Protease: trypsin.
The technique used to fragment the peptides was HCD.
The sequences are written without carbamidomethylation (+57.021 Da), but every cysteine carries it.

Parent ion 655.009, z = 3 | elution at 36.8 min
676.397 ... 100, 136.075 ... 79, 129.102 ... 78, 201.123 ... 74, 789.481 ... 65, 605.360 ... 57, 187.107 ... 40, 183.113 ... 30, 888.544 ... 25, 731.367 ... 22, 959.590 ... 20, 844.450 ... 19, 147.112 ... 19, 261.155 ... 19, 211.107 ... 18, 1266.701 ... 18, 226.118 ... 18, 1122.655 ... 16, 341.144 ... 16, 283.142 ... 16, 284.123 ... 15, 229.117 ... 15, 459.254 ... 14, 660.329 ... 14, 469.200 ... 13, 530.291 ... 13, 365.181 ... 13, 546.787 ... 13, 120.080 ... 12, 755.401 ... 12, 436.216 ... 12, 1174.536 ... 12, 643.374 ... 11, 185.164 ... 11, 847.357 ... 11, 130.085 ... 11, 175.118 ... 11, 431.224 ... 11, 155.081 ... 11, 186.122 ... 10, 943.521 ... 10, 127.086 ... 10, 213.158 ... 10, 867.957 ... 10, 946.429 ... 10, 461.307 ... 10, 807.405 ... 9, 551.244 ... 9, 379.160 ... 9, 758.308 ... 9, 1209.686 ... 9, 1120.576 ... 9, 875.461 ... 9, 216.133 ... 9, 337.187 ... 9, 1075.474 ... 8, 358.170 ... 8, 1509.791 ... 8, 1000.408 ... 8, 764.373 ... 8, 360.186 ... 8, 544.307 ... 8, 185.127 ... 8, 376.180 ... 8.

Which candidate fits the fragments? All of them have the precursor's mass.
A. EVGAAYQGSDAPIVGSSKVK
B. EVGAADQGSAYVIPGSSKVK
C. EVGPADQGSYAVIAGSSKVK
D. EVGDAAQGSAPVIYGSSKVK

C.

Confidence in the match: near certain
Matched peaks: internal GP-CO = 127.086 | y1-H2O = 129.102 | y1-NH3 = 130.085 | Y immonium = 136.075 | y1 = 147.112 | internal GP = 155.081 | internal IA = 185.127 | internal VI-CO = 185.164 | a2 = 201.123 | b2-H2O = 211.107 | internal VI = 213.158 | internal SK = 216.133 | internal GPA = 226.118 | b2 = 229.117 | internal PAD = 284.123 | internal GPAD = 341.144 | internal GSSK = 360.186 | b4-H2O = 365.181 | internal GSYA = 379.160 | b5-H2O = 436.216 | y4 = 461.307 | internal PADQG = 469.200 | b6-H2O = 551.244 | y6 = 605.360 | y7 = 676.397 | y15 2+ = 755.401 | y8 = 789.481 | y18 2+ = 867.957 | y9 = 888.544 | y10 = 959.590 | b11 = 1075.474 | y11 = 1122.655 | b12 = 1174.536 | y12 = 1209.686 | y13 = 1266.701 | y15 = 1509.791